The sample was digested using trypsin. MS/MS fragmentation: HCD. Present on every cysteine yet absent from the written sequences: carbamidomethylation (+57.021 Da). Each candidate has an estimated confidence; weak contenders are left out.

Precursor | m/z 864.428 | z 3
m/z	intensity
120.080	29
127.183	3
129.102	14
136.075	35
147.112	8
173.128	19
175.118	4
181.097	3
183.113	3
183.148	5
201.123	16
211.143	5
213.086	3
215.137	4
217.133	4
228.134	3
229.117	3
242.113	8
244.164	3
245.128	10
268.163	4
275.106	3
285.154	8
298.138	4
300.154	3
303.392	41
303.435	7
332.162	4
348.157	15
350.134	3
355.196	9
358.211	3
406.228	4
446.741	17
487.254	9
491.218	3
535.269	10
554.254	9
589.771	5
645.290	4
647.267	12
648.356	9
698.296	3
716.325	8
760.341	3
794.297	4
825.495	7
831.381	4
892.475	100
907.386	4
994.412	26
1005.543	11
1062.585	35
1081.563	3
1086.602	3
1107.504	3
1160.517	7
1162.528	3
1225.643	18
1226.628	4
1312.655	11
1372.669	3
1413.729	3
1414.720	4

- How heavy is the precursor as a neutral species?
  From (m/z − 1.00728) × 3 we get 2590.262 Da.

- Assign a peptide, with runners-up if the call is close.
  TVM(ox)PAEAYDLATSYGIPFIETSAK [confident]

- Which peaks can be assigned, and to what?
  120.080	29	imm F
127.183	3	?
129.102	14	y1-H2O
136.075	35	imm Y
147.112	8	y1
173.128	19	a2
175.118	4	?
181.097	3	?
183.113	3	b2-H2O
183.148	5	internal IP-CO
201.123	16	b2
211.143	5	internal IP
213.086	3	?
215.137	4	?
217.133	4	internal PF-CO
228.134	3	?
229.117	3	internal DL
242.113	8	?
244.164	3	?
245.128	10	internal PF
268.163	4	internal GIP
275.106	3	?
285.154	8	?
298.138	4	internal PAE
300.154	3	internal DLA
303.392	41	?
303.435	7	?
332.162	4	?
348.157	15	b3
350.134	3	internal AYD
355.196	9	?
358.211	3	internal IPF
406.228	4	y4
446.741	17	y8²⁺
487.254	9	internal PFIE
491.218	3	?
535.269	10	y5
554.254	9	?
589.771	5	?
645.290	4	b6
647.267	12	internal PAEAYD
648.356	9	y6
698.296	3	?
716.325	8	b7
760.341	3	?
794.297	4	?
825.495	7	?
831.381	4	?
892.475	100	y8
907.386	4	?
994.412	26	b9
1005.543	11	?
1062.585	35	y10
1081.563	3	?
1086.602	3	?
1107.504	3	b10
1160.517	7	b11-H2O
1162.528	3	?
1225.643	18	y11
1226.628	4	?
1312.655	11	?
1372.669	3	?
1413.729	3	y13
1414.720	4	?

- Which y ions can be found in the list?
  y1, y4, y5, y6, y8, y10, y11 and y13.

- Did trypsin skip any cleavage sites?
  No site was missed.

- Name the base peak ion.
  It is y8 at m/z 892.475: the last 8 residues (PFIETSAK), charge 1+.